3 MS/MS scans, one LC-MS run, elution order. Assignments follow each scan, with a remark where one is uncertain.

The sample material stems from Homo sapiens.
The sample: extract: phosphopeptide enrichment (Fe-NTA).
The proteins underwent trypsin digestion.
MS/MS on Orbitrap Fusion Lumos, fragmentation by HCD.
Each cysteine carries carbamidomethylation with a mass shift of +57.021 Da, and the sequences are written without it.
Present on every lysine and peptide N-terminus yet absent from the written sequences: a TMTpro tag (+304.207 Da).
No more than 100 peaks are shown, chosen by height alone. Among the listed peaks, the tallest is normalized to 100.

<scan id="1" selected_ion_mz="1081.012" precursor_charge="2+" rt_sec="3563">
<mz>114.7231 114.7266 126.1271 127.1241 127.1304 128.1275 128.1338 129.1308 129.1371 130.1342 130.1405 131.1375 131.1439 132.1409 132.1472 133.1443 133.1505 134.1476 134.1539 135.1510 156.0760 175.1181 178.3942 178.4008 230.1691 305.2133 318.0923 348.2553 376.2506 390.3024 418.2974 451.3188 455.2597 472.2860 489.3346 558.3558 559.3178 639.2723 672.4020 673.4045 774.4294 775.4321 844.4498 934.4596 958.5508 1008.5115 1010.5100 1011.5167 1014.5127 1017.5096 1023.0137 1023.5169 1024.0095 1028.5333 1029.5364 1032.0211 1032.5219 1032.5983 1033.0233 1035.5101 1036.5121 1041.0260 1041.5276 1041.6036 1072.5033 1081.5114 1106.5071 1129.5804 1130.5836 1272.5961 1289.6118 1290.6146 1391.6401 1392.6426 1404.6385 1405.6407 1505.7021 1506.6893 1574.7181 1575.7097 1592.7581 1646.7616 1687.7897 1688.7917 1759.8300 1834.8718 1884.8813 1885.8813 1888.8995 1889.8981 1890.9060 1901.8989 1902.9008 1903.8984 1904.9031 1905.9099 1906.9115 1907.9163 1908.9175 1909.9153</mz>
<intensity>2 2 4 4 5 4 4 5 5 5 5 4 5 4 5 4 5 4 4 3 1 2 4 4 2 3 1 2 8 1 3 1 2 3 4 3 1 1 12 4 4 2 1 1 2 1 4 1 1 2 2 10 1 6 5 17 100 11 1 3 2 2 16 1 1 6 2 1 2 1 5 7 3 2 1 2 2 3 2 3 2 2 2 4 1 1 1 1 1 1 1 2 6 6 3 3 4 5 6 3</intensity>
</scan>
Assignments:
- 175.1181: y1+ +R
- 472.2860: y4+ +PLS
- 559.3178: y5+ +S
- 672.4020: y6+ +L
- 844.4498: y8+ +GD
- 1028.5333: y10+ +PS
- 1129.5804: y11+ +T
- 1289.6118: y12+ +C
- 1404.6385: y13+ +D
- 376.2506: b1+ +A
- 489.3346: b2+ +L
- 455.2597: y4-NH3+
- 1272.5961: y12-NH3+
- 1574.7181: y15-H3PO4+
- 1687.7897: y16-H3PO4+
- 558.3558: b3-H3PO4+
- 774.4294: b5-H3PO4+
- 934.4596: b6-H3PO4+
- 1035.5101: b7-H3PO4+
- 1391.6401: b11-H3PO4+
- 1688.7917: b14-H3PO4+
- 348.2553: a1+
- 1032.0211: p-H3PO4++
- 1072.5033: p-NH3++
- 305.2133: whole tag
- 126.1271: tag reporter
- 127.1241: tag reporter
- 127.1304: tag reporter
- 128.1275: tag reporter
- 128.1338: tag reporter
- 129.1308: tag reporter
- 129.1371: tag reporter
- 130.1342: tag reporter
- 130.1405: tag reporter
- 131.1375: tag reporter
- 131.1439: tag reporter
- 132.1409: tag reporter
- 132.1472: tag reporter
- 133.1443: tag reporter
- 133.1505: tag reporter
- 134.1476: tag reporter
- 134.1539: tag reporter
- 135.1510: tag reporter
- 673.4045: y6+ 13C
- 775.4321: b5-H3PO4+ 13C
- 1029.5364: y10+ 13C
- 1036.5121: b7-H3PO4+ 13C
- 1130.5836: y11+ 13C
- 1290.6146: y12+ 13C
- 1392.6426: b11-H3PO4+ 13C
- 1575.7097: y15-H3PO4+ 13C
Top hit: ALS(ph)TDCTPSGDLSPLSR (confidence 0.95)
Elemental formula: C80[13C]7H147N22[15N]2O35PS
Matched intensity: 45%
Source protein: Arf-GAP with GTPase, ANK repeat and PH domain-containing protein 2 (AGAP2, Q99490)
Order not shown by the fragments: S3-T4, P8-S9, G10-D11, P14-S16

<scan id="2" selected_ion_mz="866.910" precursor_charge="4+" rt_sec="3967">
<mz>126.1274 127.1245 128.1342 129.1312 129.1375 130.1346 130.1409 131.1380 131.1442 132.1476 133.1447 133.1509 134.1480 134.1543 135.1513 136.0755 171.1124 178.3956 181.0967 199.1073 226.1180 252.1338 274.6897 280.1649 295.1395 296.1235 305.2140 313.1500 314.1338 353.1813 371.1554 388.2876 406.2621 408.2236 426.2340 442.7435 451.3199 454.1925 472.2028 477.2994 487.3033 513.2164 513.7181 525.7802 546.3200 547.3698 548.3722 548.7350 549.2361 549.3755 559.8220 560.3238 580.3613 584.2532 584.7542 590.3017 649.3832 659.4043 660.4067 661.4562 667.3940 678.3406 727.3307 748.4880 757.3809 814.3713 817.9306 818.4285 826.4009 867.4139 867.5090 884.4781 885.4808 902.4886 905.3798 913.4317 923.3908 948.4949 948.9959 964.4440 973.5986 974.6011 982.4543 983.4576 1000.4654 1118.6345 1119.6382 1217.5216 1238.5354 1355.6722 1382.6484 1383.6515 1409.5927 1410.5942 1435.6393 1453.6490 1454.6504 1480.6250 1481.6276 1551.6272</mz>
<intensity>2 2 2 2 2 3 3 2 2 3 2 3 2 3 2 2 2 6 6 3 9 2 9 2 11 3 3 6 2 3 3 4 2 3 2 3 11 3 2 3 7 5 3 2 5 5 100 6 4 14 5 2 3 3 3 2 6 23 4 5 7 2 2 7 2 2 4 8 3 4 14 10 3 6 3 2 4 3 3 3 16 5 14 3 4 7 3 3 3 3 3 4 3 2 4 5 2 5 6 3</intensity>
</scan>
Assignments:
- 451.3199: y1+ +K
- 548.3722: y2+ +P
- 274.6897: y2++
- 661.4562: y3+ +L
- 748.4880: y4+ +S
- 973.5986: y6+ +PQ
- 487.3033: y6++
- 948.4949: y15++
- 406.2621: b1+ +T
- 477.2994: b2+ +A
- 757.3809: b4+ +S(ph)I
- 546.3200: b3-H3PO4+
- 659.4043: b4-H3PO4+
- 826.4009: b5-H2O+
- 913.4317: b6-H3PO4+
- 1000.4654: b7-H3PO4+
- 1551.6272: b12-H2O+
- 171.1124: internal-TP-CO
- 181.0967: internal-TP-H2O
- 199.1073: internal-TP
- 226.1180: internal-PQ
- 295.1395: internal-PQS-H2O
- 296.1235: internal-PSE-H2O
- 313.1500: internal-PQS
- 314.1338: internal-PSE
- 371.1554: internal-PSEG
- 426.2340: internal-PQSL
- 472.2028: internal-PSEGT
- 136.0755: imm Y
- 305.2140: whole tag
- 126.1274: tag reporter
- 127.1245: tag reporter
- 128.1342: tag reporter
- 129.1312: tag reporter
- 129.1375: tag reporter
- 130.1346: tag reporter
- 130.1409: tag reporter
- 131.1380: tag reporter
- 131.1442: tag reporter
- 132.1476: tag reporter
- 133.1447: tag reporter
- 133.1509: tag reporter
- 134.1480: tag reporter
- 134.1543: tag reporter
- 135.1513: tag reporter
- 549.3755: y2+ 13C
- 660.4067: b4-H3PO4+ 13C
- 948.9959: y15++ 13C
- 974.6011: y6+ 13C
Top hit: TAS(ph)ISS(ph)SPSEGTPTVGSYGCTPQSLPK (confidence 0.65); or TAS(ph)ISSS(ph)PSEGTPTVGSYGCTPQSLPK (confidence 0.30)
Source protein: La-related protein 1 (LARP1, Q6PKG0)

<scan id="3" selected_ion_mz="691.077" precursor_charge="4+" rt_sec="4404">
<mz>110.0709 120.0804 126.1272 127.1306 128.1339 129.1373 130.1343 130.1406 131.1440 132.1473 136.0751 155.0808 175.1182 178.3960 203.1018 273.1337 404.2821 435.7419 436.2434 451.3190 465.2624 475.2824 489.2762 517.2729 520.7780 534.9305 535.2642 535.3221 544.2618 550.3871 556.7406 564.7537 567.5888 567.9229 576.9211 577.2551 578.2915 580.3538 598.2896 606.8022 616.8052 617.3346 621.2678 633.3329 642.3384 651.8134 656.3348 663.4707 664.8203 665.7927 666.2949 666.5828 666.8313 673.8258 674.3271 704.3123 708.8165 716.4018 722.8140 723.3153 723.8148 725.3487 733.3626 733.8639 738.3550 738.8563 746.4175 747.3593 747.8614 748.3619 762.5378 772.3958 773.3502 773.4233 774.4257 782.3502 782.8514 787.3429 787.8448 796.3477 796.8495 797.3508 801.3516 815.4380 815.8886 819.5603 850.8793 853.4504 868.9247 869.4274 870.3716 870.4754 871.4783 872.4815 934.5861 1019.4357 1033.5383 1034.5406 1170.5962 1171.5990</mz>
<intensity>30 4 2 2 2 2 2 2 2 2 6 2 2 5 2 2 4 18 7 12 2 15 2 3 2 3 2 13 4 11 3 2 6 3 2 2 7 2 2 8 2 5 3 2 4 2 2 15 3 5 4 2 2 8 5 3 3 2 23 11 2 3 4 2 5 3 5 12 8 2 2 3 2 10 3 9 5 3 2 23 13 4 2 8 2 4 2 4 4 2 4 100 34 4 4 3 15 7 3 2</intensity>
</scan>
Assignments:
- 175.1182: y1+ +R
- 489.2762: y4+ +NLS
- 617.3346: y5+ +Q
- 716.4018: y6+ +V
- 773.4233: y7+ +G
- 870.4754: y8+ +P
- 435.7419: y8++
- 1033.5383: y9+ +Y
- 517.2729: y9++
- 1170.5962: y10+ +H
- 868.9247: y15++
- 801.3516: b4+
- 556.7406: b7++ +SHS
- 665.7927: b9++ +FA
- 722.8140: b10++ +N
- 796.3477: b11++ +F
- 576.9211: b12+++ +H
- 853.4504: y8-NH3+
- 475.2824: b2-H3PO4+
- 870.3716: b5-H2O+
- 621.2678: b8-H2O++
- 616.8052: b9-H3PO4++
- 673.8258: b10-H3PO4++
- 747.3593: b11-H3PO4++
- 787.3429: b11-H2O++
- 815.8886: b12-H3PO4++
- 666.5828: p-H3PO4++++
- 155.0808: internal-PG
- 110.0709: imm H
- 120.0804: imm F
- 136.0751: imm Y
- 126.1272: tag reporter
- 127.1306: tag reporter
- 128.1339: tag reporter
- 129.1373: tag reporter
- 130.1343: tag reporter
- 130.1406: tag reporter
- 131.1440: tag reporter
- 132.1473: tag reporter
- 436.2434: y8++ 13C
- 577.2551: b12+++ 13C
- 666.2949: b9++ 13C
- 666.8313: p-H3PO4++++ 13C
- 674.3271: b10-H3PO4++ 13C
- 723.3153: b10++ 13C
- 723.8148: b10++ 13C2
- 747.8614: b11-H3PO4++ 13C
- 748.3619: b11-H3PO4++ 13C2
- 774.4257: y7+ 13C
- 787.8448: b11-H2O++ 13C
- 796.8495: b11++ 13C
- 797.3508: b11++ 13C2
- 869.4274: y15++ 13C
- 871.4783: y8+ 13C
- 872.4815: y8+ 13C2
- 1034.5406: y9+ 13C
- 1171.5990: y10+ 13C
Top hit: TS(ph)PMSHSFANFHYPGVQNLSR (confidence 0.98)
Elemental formula: C113[13C]7H179N32[15N]2O37PS
Matched intensity: 70%
Source protein: WD repeat-containing protein 47 (WDR47, O94967)
Order not shown by the fragments: T1-M4, S5-H6, F8-A9, N18-S20